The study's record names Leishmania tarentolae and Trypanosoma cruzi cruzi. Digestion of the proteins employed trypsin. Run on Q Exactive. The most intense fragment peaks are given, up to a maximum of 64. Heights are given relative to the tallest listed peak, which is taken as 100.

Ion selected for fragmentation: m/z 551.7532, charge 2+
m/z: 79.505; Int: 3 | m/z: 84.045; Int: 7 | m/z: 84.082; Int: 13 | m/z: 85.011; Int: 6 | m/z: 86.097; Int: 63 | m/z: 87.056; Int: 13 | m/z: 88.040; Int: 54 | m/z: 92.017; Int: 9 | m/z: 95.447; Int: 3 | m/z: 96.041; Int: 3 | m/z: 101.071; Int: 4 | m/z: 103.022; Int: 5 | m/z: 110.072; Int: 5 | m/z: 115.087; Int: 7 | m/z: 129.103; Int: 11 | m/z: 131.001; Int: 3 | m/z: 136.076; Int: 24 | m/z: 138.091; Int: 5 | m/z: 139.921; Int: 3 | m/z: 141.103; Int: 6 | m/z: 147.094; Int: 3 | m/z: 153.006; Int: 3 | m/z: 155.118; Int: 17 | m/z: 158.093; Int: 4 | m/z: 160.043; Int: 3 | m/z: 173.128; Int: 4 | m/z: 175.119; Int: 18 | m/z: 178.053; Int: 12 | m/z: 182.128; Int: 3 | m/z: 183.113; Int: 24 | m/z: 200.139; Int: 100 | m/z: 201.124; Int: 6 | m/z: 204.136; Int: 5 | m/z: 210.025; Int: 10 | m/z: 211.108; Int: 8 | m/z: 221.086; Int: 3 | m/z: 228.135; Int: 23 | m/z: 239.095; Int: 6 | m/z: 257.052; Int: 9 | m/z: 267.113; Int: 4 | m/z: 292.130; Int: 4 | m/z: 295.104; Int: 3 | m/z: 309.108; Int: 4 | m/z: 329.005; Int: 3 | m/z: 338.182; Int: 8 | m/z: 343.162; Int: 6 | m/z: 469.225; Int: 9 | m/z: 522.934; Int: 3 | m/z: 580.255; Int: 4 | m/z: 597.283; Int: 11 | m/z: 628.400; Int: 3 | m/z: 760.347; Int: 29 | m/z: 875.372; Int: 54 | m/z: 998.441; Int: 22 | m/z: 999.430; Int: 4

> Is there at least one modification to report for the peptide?
No modifications to list.

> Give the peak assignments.
175.119 [y1] | 338.182 [y2] | 469.225 [y3] | 597.283 [y4] | 760.347 [y5] | 875.372 [y6] | 228.135 [b2] | 343.162 [b3] | 158.093 [y1-NH3] | 580.255 [y4-NH3] | 211.108 [b2-NH3] | 87.056 [a1] | 200.139 [a2] | 292.130 [int YQ] | 84.045 [imm Q-NH3] | 86.097 [imm L/I] | 88.040 [imm D] | 101.071 [imm Q] | 136.076 [imm Y]

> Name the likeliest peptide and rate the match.
  NLDYQMYR (confidence 99%)

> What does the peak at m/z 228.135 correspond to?
m/z 228.135: b2, the first 2 residues (NL), charge 1+.

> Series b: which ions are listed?
b2 and b3.

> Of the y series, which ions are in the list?
y1, y2, y3, y4, y5 and y6.

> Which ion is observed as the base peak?
Peak at m/z 200.139, assigned a2: the first 2 residues (NL), charge 1+, minus CO.